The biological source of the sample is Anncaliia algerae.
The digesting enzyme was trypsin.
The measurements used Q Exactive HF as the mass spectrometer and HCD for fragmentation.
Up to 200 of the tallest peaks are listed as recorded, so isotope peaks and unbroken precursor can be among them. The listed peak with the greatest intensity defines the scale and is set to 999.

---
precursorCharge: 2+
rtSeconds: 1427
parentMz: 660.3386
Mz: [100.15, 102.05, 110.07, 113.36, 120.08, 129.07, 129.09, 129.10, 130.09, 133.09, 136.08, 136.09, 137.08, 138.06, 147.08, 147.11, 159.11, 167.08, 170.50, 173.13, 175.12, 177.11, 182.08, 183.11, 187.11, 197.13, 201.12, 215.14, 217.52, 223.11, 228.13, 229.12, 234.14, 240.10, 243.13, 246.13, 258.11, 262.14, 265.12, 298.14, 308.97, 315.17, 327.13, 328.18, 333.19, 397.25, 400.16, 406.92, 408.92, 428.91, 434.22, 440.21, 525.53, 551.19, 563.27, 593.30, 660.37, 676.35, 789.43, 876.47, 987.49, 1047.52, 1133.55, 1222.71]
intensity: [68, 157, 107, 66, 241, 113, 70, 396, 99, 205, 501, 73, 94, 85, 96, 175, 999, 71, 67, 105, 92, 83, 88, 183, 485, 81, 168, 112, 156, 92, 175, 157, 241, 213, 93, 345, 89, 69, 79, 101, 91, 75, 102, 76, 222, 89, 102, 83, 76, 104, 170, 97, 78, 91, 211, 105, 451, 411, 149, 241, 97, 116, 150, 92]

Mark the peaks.
102.05 immonium E, 129.10 y1-18, 130.09 y1-17, 147.11 y1, 159.11 a2, 187.11 b2, 234.14 y2, 298.14 b3-18, 434.22 y4, 563.27 y5, 676.35 y6, 789.43 y7, 876.47 y8, 987.49 y9-17, 1133.55 y10

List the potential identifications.
1. SVEQSILEAESK (firm, 99%)

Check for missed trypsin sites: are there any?
Count: 0.

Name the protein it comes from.
26S proteasome regulatory subunit 6A (H312_01454, A0A059F237), residues 53 to 64.